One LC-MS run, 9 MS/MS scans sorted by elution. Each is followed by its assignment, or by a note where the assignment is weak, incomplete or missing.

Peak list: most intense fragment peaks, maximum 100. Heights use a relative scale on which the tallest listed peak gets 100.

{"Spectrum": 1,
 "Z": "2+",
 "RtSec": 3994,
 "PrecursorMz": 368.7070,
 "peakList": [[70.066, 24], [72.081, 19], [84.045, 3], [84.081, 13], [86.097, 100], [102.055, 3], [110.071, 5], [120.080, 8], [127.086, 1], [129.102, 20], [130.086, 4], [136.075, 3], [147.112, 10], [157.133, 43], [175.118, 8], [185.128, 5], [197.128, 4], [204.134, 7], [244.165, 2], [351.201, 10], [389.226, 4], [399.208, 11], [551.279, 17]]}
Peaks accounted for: y1 +K (147.112), y2 +G (204.134), y3 +F (351.201), y5 +AE (551.279), b2 +AI (185.128), y1-H2O (129.102), y1-NH3 (130.086), a2 (157.133), immonium E-H2O (84.045), immonium K-NH3 (84.081), immonium L/I (86.097), immonium E (102.055), immonium F (120.080)
Possible identities:
  AIAEFGK with an M+1 precursor (0.95)
Source protein: P-type Zn(2+) transporter (cadA-III, Q88CP1); Precursor neutral mass: 735.399 Da (M+1 peak)

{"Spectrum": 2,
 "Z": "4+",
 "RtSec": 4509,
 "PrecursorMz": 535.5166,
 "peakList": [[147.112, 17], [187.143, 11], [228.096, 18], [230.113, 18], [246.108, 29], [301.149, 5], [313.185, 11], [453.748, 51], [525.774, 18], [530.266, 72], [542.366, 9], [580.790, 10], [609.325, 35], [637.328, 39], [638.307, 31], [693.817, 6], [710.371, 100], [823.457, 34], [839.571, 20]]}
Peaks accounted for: y1 +K (147.112), y9^2+ (530.266), y10^2+ +T (580.790), y11^2+ +D (638.307), b6 (637.328), y12-NH3^2+ (693.817)
Possible identities:
  IGHTVEVQDTPENRGMIN(+0.98)K (0.60)
  IGHTVEVQDTPEN(+0.98)RGMINK (0.25)
The fragments leave the site open.
Source protein: Large ribosomal subunit protein uL30 (rpmD, Q88QL7); Precursor neutral mass: 2138.037 Da

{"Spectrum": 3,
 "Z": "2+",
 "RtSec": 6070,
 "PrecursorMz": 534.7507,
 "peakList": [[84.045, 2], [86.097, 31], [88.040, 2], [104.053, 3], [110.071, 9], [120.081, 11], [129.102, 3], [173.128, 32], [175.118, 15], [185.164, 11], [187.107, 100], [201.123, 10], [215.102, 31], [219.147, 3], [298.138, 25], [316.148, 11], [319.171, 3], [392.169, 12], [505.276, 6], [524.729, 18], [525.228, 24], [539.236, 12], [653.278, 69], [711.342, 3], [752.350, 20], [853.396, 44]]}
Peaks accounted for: y1 +R (175.118), y3 +GC(+57.02) (392.169), y4 +F (539.236), y5 +N (653.278), y6 +V (752.350), y7 +T (853.396), b2 +DV (215.102), b3 +T (316.148), b3-H2O (298.138), a1 (88.040), a2 (187.107), int VT-CO (173.128), int VT (201.123), immonium F (120.081)
Possible identities:
  DVTVNFGC(+57.02)R with an M+1 precursor (0.99)
Source protein: Renalase (PP_0742, Q88PV6); Precursor neutral mass: 1067.487 Da (M+1 peak)

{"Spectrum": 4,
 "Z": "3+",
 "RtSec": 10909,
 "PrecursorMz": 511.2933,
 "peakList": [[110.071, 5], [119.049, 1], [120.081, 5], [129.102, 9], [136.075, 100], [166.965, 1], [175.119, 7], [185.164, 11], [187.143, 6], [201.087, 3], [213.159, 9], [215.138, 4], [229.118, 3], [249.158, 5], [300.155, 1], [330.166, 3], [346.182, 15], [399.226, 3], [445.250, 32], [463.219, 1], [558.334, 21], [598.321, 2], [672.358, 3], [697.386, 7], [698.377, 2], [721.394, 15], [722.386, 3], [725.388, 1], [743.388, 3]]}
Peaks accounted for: y1 +R (175.119), y3 +GN (346.182), y4 +V (445.250), y5 +I (558.334), y6 +Y (721.394), b2 +EA (201.087), b8 (697.386), int LV-CO (185.164), int LV (213.159), immonium Y (136.075)
Possible identities:
  EALVVGGALYIVGNR with an M+1 precursor (0.99)
Source protein: Ribosomal RNA large subunit methyltransferase G (rlmG, Q88E20); Precursor neutral mass: 1530.858 Da (M+1 peak)

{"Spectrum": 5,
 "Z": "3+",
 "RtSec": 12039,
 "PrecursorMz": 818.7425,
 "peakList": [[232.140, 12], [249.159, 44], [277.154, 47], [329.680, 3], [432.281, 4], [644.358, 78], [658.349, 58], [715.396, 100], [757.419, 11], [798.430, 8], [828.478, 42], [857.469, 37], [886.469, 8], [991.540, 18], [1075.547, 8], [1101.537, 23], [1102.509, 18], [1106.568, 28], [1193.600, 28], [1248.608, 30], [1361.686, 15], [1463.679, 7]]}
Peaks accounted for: y4 (432.281), y6 +PD (644.358), y7 +A (715.396), y8 +I (828.478), y9 +Y (991.540), y10 +D (1106.568), y11 +S (1193.600), b7 (798.430), b9 +YN (1075.547), b12 +WSD (1463.679), int YI-CO (249.159), int YI (277.154)
Possible identities:
  EDKVLNVYNWSDYIAPDTIAK (0.90)
Source protein: Spermidine/putrescine ABC transporter-periplasmic subunit (spuD, Q88CJ9); Precursor neutral mass: 2453.206 Da; Termini: one end was not made by the enzyme

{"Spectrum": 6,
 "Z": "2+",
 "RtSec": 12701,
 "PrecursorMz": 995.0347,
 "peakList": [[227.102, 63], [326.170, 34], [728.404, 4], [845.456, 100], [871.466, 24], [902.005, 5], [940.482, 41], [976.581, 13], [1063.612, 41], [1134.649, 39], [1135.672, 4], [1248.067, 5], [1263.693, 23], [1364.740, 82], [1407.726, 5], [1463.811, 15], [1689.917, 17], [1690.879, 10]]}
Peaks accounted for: y9 (976.581), y10 +S (1063.612), y11 +A (1134.649), y12 +E (1263.693), y13 +T (1364.740), y14 +V (1463.811), y16 +PE (1689.917), y16^2+ (845.456), y17^2+ +L (902.005), int PE (227.102), int DLP (326.170)
Possible identities:
  ADLPEVTEASGALFEALKK (0.80)
  ANLPEVTEASGALFEALKK with an M+1 precursor (0.05)
The evidence is split between these peptides.
Precursor neutral mass: 1988.055 Da

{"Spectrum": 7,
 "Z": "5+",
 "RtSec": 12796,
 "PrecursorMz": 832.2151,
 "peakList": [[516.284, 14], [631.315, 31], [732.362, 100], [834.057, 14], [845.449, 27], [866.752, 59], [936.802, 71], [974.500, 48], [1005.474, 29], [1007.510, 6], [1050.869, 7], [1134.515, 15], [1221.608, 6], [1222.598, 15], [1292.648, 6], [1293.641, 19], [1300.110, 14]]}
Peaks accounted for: y4 (516.284), y5 +D (631.315), y6 +T (732.362), y7 +L (845.449), y8 +C(+57.02) (1005.474), y9 +E (1134.515), b25^3+ (866.752), b27^3+ +PL (936.802), b28^3+ +I (974.500), b29^3+ +V (1007.510)
Possible identities:
  KGAGLDGDAVQYHAVSYEGFAPHQVPLIVEC(+57.02)LTDNINR with an M+3 precursor (0.50)
  KGAGLDGDAVQYHAVSYEGFAPHQ(+0.98)VPLIVEC(+57.02)LTDNINR with an M+2 precursor (0.05)
A deamidated peptide is hard to tell from a heavier isotope of the unmodified one.
Precursor neutral mass: 4156.039 Da (M+3 peak)

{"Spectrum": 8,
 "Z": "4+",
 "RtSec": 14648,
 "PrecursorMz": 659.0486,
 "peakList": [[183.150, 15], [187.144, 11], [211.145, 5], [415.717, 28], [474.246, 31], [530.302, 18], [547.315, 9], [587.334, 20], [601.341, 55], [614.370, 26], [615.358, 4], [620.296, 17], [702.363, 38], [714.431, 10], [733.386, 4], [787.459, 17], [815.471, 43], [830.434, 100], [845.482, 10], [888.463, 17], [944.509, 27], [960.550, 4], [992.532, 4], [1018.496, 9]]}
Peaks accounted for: y4 (620.296), y5 +L (733.386), y6 +P (830.434), y6^2+ (415.717)
Possible identities:
  ETSFDELTNC(+57.02)DDYIVPLQMWR with an M+1 precursor (0.60)
Precursor neutral mass: 2632.165 Da (M+1 peak)

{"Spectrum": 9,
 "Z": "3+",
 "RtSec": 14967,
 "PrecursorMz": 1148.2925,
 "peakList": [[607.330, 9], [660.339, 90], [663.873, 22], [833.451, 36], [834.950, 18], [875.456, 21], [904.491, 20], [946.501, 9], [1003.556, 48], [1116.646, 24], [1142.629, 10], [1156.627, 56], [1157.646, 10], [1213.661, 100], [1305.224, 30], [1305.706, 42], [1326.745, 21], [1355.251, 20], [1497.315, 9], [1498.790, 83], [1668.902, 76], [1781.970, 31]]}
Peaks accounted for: y6 (660.339), y8 +SK (875.456), y9 +A (946.501), y11 +PL (1156.627), y12 +G (1213.661), y12^2+ (607.330), y13 +L (1326.745), y13^2+ (663.873), y15 +GD (1498.790), y17 +GL (1668.902), y17^2+ (834.950), y18 +L (1781.970), y27^2+ (1305.224), b8 (833.451), b9 +A (904.491), b10 +V (1003.556), b11 +I (1116.646)
Possible identities:
  YTGKGNLVAVISDGTAILGLGDLGPLASKPVMEGK with an M+1 precursor (0.90)
Source protein: NADP-dependent malic enzyme (maeB, Q88CU5); Precursor neutral mass: 3441.856 Da (M+1 peak)

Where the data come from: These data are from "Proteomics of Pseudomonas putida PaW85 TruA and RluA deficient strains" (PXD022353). Source species: Pseudomonas putida KT2440. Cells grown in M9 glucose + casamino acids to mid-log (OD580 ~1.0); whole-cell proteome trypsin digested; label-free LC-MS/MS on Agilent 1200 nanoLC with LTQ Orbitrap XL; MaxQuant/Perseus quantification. Experimental condition: strain: PaW85 (KT2440 isogenic); material: whole cells; genotype: rluA deletion; medium: M9 glucose + casamino acids; time: mid-log phase. Digest: trypsin. Instrument = LTQ Orbitrap XL.